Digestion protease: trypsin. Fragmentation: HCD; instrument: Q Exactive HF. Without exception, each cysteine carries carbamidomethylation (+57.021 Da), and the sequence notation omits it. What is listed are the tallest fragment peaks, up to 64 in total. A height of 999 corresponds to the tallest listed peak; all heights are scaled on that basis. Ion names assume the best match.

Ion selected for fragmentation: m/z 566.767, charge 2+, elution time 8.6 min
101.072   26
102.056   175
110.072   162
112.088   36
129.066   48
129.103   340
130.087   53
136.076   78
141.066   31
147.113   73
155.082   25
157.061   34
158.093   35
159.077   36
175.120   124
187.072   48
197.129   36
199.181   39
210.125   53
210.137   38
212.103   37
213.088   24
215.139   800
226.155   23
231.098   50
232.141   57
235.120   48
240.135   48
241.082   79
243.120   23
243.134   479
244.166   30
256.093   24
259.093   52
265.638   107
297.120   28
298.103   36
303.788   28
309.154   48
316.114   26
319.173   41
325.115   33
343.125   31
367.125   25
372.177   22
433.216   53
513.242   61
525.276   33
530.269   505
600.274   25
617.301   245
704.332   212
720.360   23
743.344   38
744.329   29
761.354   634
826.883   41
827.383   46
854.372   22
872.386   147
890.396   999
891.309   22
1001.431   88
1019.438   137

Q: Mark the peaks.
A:
mz,ion
175.120,y1 +R
232.141,y2 +G
319.173,y3 +S
433.216,y4 +N
530.269,y5 +P
265.638,y5++
617.301,y6 +S
309.154,y6++
704.332,y7 +S
761.354,y8 +G
890.396,y9 +E
1019.438,y10 +E
243.134,b2 +LE
372.177,b3 +E
158.093,y1-NH3
513.242,y5-NH3
600.274,y6-NH3
743.344,y8-H2O
744.329,y8-NH3
872.386,y9-H2O
1001.431,y10-H2O
215.139,a2
159.077,internal EG-CO
187.072,internal EG
212.103,internal PN
231.098,internal EE-CO
241.082,internal EE-H2O
259.093,internal EE
298.103,internal EEG-H2O
316.114,internal EEG
102.056,E immonium
112.088,R-NH3 immonium

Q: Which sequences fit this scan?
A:
  LEEGSSPNSGR - 99%

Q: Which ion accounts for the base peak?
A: You are looking at y9 at m/z 890.396, which corresponds to the last 9 residues (EGSSPNSGR), charge 1+.

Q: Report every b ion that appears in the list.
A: b2 and b3.

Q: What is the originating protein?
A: Uncharacterized protein LOC116300438 (LOC116300438, A0A6P8IAJ6, Actinia tenebrosa), residues 1679 to 1689; number of other genes with the same peptide: 1.